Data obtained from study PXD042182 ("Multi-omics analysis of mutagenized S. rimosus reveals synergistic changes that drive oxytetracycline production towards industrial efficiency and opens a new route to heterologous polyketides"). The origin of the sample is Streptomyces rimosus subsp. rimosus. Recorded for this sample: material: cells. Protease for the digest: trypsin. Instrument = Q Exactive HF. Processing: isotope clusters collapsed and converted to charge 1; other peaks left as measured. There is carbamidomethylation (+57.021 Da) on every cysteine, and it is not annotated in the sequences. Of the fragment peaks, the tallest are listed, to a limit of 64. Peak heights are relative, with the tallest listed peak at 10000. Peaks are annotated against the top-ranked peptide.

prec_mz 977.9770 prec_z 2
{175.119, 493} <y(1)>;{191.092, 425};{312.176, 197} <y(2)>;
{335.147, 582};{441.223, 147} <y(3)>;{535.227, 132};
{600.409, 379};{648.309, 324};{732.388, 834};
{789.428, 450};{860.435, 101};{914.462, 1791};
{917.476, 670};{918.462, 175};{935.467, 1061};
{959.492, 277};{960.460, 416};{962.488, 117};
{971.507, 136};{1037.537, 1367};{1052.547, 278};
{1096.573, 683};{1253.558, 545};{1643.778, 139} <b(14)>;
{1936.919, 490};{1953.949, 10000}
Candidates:
1) AREEHAHLAEQIEEHR | possible, 60%